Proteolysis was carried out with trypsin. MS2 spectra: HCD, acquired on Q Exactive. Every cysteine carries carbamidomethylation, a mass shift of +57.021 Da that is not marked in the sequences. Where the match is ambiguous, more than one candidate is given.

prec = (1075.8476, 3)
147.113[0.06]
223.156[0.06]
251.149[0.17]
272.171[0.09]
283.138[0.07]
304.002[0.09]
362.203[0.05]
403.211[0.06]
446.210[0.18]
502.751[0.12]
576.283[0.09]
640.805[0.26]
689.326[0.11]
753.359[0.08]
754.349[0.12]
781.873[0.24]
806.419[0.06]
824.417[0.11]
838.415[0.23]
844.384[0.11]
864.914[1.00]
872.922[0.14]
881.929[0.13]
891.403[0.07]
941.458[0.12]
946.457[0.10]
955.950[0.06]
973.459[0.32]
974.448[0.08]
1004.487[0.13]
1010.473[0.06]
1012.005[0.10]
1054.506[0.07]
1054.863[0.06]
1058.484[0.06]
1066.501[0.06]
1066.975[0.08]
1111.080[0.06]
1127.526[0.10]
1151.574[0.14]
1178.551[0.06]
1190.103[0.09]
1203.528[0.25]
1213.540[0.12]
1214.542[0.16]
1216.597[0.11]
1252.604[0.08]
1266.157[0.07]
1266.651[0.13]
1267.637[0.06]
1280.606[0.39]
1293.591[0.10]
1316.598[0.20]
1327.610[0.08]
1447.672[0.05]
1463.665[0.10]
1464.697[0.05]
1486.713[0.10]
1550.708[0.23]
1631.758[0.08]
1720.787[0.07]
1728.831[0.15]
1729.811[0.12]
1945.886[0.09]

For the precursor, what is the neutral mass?
It is 3224.521 Da, since (m/z − 1.00728) × 3 gives that value.

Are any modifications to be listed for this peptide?
Yes; oxidation on M4 and oxidation on M24.

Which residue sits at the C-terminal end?
K, that is, lysine.

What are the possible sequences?
* HLQM[Oxidation]DIHIFEPQGISFLETESTFM[Oxidation]TNK	0.99

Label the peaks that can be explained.
mz,ion
147.113,y1
223.156,a2
251.149,b2
283.138,int PQG
362.203,y3
446.210,b7++
502.751,b8++
576.283,b9++
640.805,b10++
689.326,b11++
753.359,b12++
754.349,b6
781.873,b13++
838.415,b14++
844.384,y7
872.922,b15-H2O++
881.929,b15++
891.403,b7
941.458,y17-CH4SO++
946.457,b16-H2O++
973.459,y17++
1004.487,b8
1010.473,y9-CH4SO
1012.005,b17++
1054.506,p-CH4SO+++
1151.574,b9
1203.528,y10
1252.604,a10
1280.606,b10
1316.598,y11
1463.665,y12
1550.708,y13
1720.787,y15
1945.886,y17

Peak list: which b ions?
b2, b6, b7, b8, b9, b10, b11, b12, b13, b14, b15 and b17.

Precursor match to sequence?
Since the calculated m/z is 1075.8459, the error works out to +1.6 ppm.